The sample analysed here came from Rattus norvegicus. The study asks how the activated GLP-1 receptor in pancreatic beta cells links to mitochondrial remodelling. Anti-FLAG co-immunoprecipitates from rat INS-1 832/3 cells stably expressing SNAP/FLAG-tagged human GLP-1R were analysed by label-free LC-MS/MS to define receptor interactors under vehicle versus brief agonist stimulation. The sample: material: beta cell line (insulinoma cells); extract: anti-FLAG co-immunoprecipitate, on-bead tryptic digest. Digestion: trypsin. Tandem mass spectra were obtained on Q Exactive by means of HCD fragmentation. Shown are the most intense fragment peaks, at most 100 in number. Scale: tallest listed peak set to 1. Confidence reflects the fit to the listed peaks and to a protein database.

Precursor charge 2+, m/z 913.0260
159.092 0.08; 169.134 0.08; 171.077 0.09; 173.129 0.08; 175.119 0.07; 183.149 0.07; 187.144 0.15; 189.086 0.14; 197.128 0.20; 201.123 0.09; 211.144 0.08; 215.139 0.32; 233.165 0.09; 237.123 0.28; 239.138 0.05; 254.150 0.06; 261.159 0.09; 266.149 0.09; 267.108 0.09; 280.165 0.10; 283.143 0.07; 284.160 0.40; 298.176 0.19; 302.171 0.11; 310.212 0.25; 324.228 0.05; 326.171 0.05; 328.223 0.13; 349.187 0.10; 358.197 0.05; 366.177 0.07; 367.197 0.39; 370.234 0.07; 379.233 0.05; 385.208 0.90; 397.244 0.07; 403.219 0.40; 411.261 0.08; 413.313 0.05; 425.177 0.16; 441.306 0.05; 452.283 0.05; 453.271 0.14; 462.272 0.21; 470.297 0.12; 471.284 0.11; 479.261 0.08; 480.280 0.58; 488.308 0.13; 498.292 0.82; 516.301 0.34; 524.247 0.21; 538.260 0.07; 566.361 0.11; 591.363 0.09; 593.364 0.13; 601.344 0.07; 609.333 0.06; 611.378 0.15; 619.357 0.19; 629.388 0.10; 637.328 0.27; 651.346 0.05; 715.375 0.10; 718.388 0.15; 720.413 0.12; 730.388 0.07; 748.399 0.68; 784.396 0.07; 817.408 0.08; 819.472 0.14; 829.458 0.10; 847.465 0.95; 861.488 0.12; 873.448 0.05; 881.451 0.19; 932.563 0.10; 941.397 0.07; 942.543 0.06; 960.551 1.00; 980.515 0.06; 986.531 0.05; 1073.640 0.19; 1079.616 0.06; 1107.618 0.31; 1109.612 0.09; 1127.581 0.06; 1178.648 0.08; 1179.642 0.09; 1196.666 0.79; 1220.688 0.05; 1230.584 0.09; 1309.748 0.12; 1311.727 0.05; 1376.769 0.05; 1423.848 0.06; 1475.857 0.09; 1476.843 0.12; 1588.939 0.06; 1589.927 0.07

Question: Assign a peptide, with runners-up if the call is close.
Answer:
1. STLTLIPLLGTHEVIFA 0.99

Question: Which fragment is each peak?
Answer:
- 171.077: b2-H2O
- 189.086: b2
- 237.123: y2
- 284.160: b3-H2O
- 302.171: b3
- 310.212: internal LTL-H2O
- 324.228: internal LIP
- 328.223: internal LTL
- 366.177: internal HEV
- 385.208: b4-H2O
- 403.219: b4
- 425.177: internal GTHE
- 441.306: internal LTLI
- 479.261: internal HEVI
- 488.308: a5
- 498.292: b5-H2O
- 516.301: b5
- 611.378: b6-H2O
- 619.357: internal PLLGTH
- 629.388: b6
- 715.375: y6
- 873.448: y8
- 986.531: y9
- 1178.648: y11-H2O
- 1179.642: y11-H2O iso1
- 1196.666: y11
- 1309.748: y12
- 1376.769: b13
- 1475.857: b14
- 1588.939: b15

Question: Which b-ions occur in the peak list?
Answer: b2, b3, b4, b5, b6, b13, b14 and b15.

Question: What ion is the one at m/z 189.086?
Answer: The peak at m/z 189.086 comes from b2, that is, the first 2 residues (ST), charge 1+.

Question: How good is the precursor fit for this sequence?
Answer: Theoretical m/z = 913.0271, thus error = -1.2 ppm.

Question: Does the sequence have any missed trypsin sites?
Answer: The peptide contains none.